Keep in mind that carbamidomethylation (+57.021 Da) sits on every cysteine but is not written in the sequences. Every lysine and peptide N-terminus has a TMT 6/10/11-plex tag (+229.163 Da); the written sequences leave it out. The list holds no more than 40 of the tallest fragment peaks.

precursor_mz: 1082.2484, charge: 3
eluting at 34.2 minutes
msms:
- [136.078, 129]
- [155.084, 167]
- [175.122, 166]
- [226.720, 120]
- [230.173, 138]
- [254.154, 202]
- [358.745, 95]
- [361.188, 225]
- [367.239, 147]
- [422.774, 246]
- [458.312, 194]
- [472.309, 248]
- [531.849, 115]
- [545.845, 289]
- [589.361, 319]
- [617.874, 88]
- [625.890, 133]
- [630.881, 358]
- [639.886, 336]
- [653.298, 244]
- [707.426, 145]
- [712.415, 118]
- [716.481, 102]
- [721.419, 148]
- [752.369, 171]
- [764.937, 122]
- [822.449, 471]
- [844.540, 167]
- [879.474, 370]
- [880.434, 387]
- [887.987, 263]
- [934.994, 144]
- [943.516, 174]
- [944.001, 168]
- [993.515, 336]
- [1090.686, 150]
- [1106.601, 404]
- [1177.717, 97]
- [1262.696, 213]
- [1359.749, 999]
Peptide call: KEQVFSTYSDNQPGVLIQVYEGER
Conf.: 99%
Competing matches: none in contention
Modified residues: only the fixed ones; Calculated monoisotopic mass: 3243.6818 Da; Mass error: +12.8 ppm; Bond coverage: 19 of 23; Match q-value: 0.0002
Fragment ions: 136.078 -> immonium Y | 155.084 -> internal PG | 175.122 -> y1 | 230.173 -> tag ion | 254.154 -> internal PGV | 358.745 -> b2^2 | 361.188 -> y3 | 367.239 -> internal PGVL | 422.774 -> b3^2 | 472.309 -> b4^2 | 545.845 -> b5^2 | 589.361 -> b6^2 | 630.881 -> b7-18^2 | 639.886 -> b7^2 | 653.298 -> y5 | 712.415 -> b8-18^2 | 716.481 -> b2 | 721.419 -> b8^2 | 752.369 -> y6 | 764.937 -> b9^2 | 822.449 -> b10^2 | 844.540 -> b3 | 879.474 -> b11^2 | 880.434 -> y7 | 934.994 -> b12-17^2 | 993.515 -> y8 | 1090.686 -> b5 | 1106.601 -> y9 | 1177.717 -> b6 | 1262.696 -> y11 | 1359.749 -> y12

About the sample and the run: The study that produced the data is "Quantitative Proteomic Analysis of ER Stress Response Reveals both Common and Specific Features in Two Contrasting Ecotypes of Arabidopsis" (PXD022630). Sample: Arabidopsis thaliana. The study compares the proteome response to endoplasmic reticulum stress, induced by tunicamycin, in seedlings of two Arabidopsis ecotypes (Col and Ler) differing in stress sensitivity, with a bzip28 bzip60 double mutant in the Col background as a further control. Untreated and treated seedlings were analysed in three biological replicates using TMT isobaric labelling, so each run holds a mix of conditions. Experimental condition: material: whole seedlings. Cleavage enzyme: trypsin. Run on Q Exactive, fragmented with HCD.